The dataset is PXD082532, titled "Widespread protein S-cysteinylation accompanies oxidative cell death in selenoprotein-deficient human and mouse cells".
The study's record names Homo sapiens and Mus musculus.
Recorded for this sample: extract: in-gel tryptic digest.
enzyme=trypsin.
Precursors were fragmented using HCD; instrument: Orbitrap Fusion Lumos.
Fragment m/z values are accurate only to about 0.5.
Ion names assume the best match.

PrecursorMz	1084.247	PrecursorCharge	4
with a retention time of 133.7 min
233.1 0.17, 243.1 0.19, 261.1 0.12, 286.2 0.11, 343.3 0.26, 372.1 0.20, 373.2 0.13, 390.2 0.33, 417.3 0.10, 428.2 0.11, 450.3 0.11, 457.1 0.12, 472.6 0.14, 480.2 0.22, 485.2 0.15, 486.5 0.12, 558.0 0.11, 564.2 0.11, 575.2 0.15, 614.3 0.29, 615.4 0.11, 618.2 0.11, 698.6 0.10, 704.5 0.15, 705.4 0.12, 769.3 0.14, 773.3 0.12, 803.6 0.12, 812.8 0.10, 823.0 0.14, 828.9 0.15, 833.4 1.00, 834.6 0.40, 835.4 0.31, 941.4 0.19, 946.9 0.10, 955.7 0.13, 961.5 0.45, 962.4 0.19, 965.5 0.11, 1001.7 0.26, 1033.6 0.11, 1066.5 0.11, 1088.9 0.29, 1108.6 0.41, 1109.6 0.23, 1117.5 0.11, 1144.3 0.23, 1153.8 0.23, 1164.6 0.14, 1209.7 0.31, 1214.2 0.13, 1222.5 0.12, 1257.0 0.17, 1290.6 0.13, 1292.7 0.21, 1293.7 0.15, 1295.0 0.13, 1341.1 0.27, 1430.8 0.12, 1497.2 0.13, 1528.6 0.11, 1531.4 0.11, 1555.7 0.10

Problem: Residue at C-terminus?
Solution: That is arginine (R).

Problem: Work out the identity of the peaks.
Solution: 343.3 y3+; 480.2 y4+; 833.4 y7+; 417.3 y7++; 961.5 y8+; 1108.6 y9+; 1292.7 y11+; 704.5 y12++; 1001.7 y16++; 1088.9 y18++; 1209.7 y20++; 1497.2 y25++; 372.1 b3+; 485.2 b4+; 614.3 b5+; 965.5 b8+; 1066.5 b9+; 615.4 b5+ isotope; 834.6 y7+ isotope; 962.4 y8+ isotope; 1109.6 y9+ isotope; 1293.7 y11+ isotope

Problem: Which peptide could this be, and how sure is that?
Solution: [Gln->pyro-Glu]-QIFLEM[Oxidation]GFTEM[Oxidation]PTDNFIESSFWNFDALFQPQQHPAR, secure, 99%

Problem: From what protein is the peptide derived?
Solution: Phenylalanine--tRNA ligase alpha subunit (FARSA, Q9Y285, Homo sapiens), residues 236 to 271; number of other genes with the same peptide: 1.

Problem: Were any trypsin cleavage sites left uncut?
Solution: Missed sites: 0.

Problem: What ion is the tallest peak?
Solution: That's y7+ at m/z 833.4, in other words the last 7 residues (PQQHPAR), charge 1+.